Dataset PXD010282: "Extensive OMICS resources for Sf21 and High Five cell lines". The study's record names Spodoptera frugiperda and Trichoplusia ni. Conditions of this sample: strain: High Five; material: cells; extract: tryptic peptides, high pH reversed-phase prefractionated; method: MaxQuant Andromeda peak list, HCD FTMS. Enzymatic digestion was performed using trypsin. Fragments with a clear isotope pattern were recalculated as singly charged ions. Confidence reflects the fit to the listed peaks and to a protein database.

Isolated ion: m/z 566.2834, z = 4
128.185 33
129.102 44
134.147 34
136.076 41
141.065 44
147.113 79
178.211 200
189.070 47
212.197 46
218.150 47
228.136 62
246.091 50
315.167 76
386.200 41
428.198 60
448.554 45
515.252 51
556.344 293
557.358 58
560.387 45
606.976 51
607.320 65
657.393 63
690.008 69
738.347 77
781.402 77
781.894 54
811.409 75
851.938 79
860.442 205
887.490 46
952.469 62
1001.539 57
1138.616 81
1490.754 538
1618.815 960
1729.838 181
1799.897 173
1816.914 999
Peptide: MGGLSPTGAGASHHNVMTPQLAK - very strong, 99%
Formula: C95H156N30O30S2 | Calculated monoisotopic mass: 2261.1045 Da | Intensity explained: 77% | Backbone bonds with an ion: 15 of 22 | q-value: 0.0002 | Organism: Trichoplusia ni | Neutral mass: 2261.104 Da | Order not fixed by the main ion series: M1-G2, G10-H13, V16-M17, P19-L21
Interpreted peaks:
147.113	y1
218.150	y2
556.344	y5
657.393	y6
887.490	y8
1001.539	y9
1138.616	y10
1490.754	y14
781.402	y15++
1618.815	y16
860.442	y17++
1816.914	y18
952.469	y19++
189.070	b2
246.091	b3
129.102	y1-H2O
386.200	y7-NH3++
1799.897	y18-NH3
428.198	b5-H2O
228.136	internal GGL
315.167	internal GGLS